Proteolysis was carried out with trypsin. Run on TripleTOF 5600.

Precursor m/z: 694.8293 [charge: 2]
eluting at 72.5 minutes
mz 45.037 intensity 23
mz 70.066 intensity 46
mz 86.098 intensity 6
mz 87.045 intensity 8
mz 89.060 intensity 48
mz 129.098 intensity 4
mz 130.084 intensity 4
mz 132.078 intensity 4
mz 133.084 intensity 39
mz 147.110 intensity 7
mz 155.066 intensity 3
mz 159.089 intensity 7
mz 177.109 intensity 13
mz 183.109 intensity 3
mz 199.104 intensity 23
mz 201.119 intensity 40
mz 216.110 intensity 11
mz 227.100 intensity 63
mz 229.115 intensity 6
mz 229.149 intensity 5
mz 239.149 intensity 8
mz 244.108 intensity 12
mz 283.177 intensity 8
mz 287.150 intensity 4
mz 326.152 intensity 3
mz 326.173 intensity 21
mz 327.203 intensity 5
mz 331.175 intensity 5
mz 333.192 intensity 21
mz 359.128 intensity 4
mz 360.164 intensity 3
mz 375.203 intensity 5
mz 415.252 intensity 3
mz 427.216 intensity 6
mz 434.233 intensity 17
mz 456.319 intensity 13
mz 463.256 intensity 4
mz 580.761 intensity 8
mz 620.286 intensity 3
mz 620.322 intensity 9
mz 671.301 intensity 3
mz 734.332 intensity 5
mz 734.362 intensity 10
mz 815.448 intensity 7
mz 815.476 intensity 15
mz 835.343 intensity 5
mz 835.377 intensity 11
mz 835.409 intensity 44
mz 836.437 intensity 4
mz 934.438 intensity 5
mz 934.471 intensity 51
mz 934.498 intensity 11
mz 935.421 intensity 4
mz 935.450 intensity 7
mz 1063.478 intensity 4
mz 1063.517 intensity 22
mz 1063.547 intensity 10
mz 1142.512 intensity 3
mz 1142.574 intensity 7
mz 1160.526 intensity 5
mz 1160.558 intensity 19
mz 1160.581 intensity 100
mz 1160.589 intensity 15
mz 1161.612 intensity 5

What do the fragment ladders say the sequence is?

The 2+ precursor at m/z 694.8293 corresponds to a neutral mass of 1387.644 Da.

Take water plus a proton (19.018) as the start and read the y series from the C-terminus:
y1 147.110: +128.092 = K
y2 333.192: +186.082 = W
y3 434.233: +101.041 = T
y4 620.322: +186.089 = W
y5 734.362: +114.040 = N
y6 835.409: +101.047 = T
y7 934.471: +99.062 = V
y8 1063.517: +129.046 = E
y9 1160.581: +97.064 = P
What is left from the last y ion to MH+: 228.07 = possibly N + N

b ladder, starting at 1.007 for a proton, read from the N-terminus:
b2 229.115: +228.108 = a gap (could be D + L/I, or E + V, or M + P, in either order)
b3 326.173: +97.058 = P

From these steps alone: <228.108>PEVTNWTWK.

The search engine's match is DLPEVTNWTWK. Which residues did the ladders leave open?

228.108 = DL (calculated 228.111)
The whole peptide comes to 1387.677 Da, against 1387.644 measured.

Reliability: almost certain, 99%
Identified fragments:
1160.58 y(9)
227.10 internal-PE
934.47 y(7)
70.07 imm P
835.41 y(6)
201.12 a(2)
199.10 internal-PE-CO
1063.52 y(8)
333.19 y(2)
326.17 b(3)
434.23 y(3)
734.36 y(5)
620.32 y(4)
159.09 imm W
1142.57 y(9)-H2O
147.11 y(1)
86.10 imm L/I
427.22 internal-PEVT
229.12 b(2)
130.08 y(1)-NH3